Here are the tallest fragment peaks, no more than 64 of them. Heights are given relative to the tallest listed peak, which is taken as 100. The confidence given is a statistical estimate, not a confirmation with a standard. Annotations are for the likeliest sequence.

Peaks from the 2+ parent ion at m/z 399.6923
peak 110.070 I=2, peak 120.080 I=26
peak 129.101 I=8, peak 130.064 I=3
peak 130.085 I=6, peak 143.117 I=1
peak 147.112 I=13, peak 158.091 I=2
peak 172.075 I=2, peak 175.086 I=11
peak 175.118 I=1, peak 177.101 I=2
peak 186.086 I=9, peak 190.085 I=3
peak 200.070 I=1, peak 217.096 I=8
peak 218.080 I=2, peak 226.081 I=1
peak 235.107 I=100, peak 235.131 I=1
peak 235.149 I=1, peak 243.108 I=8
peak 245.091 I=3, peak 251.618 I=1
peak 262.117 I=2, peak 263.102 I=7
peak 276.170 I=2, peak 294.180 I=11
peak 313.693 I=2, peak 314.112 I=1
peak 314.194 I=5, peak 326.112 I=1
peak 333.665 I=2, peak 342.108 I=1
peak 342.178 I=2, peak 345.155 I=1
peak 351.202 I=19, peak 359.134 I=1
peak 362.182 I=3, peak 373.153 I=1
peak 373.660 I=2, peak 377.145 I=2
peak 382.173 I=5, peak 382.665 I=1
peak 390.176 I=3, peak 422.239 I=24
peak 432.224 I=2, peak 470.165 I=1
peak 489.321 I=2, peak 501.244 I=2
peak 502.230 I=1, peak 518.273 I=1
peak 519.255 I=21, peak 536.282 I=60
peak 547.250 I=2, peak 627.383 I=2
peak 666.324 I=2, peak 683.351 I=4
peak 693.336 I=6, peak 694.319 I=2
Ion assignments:
* 235.107 = a2+
* 536.282 = y5+
* 120.080 = imm(F)
* 422.239 = y4+
* 519.255 = y5-NH3+
* 351.202 = y3+
* 147.112 = y1+
* 294.180 = y2+
* 186.086 = internal NA
* 243.108 = internal NAG
* 129.101 = y1-H2O+
* 263.102 = b2+
* 130.085 = y1-NH3+
* 683.351 = y6+
* 245.091 = b2-H2O+
* 390.176 = internal FNAG
* 377.145 = b3+
* 333.665 = y6-NH3++
* 262.117 = internal FN
* 158.091 = internal NA-CO
* 276.170 = y2-H2O+
* 666.324 = y6-NH3+
* 342.178 = y6++
* 359.134 = b3-H2O+
Matches:
1. DFNAGFK (99%)
Modifications: none
Molecular formula: C37H51N9O11
Precursor error: -0.9 ppm
Cleavages seen: 6 of 6
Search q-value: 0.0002
Order not fixed by the main ion series: none

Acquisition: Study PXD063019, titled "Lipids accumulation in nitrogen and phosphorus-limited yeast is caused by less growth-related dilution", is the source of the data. The study covers Yarrowia lipolytica and Rhodotorula toruloides. Sample conditions: strain: IFO0880; material: cells; method: label-free data-dependent acquisition, Orbitrap Fusion Lumos. For digestion, trypsin was used. The method of fragmentation was HCD.